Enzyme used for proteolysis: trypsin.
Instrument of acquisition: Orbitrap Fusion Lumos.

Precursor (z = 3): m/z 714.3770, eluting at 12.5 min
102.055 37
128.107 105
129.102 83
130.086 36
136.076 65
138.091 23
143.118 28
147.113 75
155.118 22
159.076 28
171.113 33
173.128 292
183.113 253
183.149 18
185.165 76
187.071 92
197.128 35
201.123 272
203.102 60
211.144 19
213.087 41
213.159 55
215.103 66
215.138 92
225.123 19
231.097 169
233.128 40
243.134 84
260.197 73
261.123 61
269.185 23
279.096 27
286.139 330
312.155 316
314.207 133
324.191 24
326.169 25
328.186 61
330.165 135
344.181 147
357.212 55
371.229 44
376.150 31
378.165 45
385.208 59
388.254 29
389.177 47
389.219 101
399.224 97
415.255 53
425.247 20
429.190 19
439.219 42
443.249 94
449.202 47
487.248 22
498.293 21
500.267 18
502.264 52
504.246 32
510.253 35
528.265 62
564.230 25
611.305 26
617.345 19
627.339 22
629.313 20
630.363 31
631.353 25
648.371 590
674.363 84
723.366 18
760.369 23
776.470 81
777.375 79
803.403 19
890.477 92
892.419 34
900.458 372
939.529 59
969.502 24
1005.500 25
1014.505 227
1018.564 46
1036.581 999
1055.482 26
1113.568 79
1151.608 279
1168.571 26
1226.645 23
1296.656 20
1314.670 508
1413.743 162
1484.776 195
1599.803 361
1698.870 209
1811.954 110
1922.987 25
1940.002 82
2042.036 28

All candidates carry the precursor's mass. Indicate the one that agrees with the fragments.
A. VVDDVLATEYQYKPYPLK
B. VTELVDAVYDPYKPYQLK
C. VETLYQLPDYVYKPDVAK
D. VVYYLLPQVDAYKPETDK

Result: B, VTELVDAVYDPYKPYQLK.

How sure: confident
Assigned peaks:
m/z 102.055: E immonium
m/z 129.102: y1-H2O
m/z 130.086: y1-NH3
m/z 136.076: Y immonium
m/z 143.118: int(AV-CO)
m/z 147.113: y1
m/z 159.076: int(DA-CO)
m/z 171.113: int(AV)
m/z 173.128: a2
m/z 183.113: b2-H2O
m/z 185.165: int(LV-CO)
m/z 187.071: int(DA)
m/z 201.123: b2
m/z 203.102: int(TE-CO)
m/z 213.087: int(DP)
m/z 213.159: int(LV)
m/z 215.103: int(VD)
m/z 215.138: int(EL-CO)
m/z 225.123: int(EL-H2O)
m/z 231.097: int(TE)
m/z 233.128: int(PY-CO)
m/z 243.134: int(EL)
m/z 260.197: y2
m/z 261.123: int(PY)
m/z 279.096: int(YD)
m/z 286.139: int(VDA)
m/z 312.155: b3-H2O
m/z 326.169: int(TEL-H2O)
m/z 328.186: int(LVD)
m/z 330.165: b3
m/z 344.181: int(TEL)
m/z 371.229: y3-NH3
m/z 376.150: int(YDP)
m/z 378.165: int(VYD)
m/z 385.208: int(VDAV)
m/z 388.254: y3
m/z 389.219: int(PYK)
m/z 399.224: int(LVDA)
m/z 415.255: a4
m/z 443.249: b4
m/z 449.202: int(DAVY)
m/z 502.264: int(PYQL)
m/z 504.246: int(DPYK)
m/z 648.371: y5
m/z 776.470: y6
m/z 939.529: y7
m/z 1036.581: y8
m/z 1151.608: y9
m/z 1296.656: y10-H2O
m/z 1314.670: y10
m/z 1413.743: y11
m/z 1484.776: y12
m/z 1599.803: y13
m/z 1698.870: y14
m/z 1811.954: y15
m/z 1922.987: y16-H2O
m/z 2042.036: y17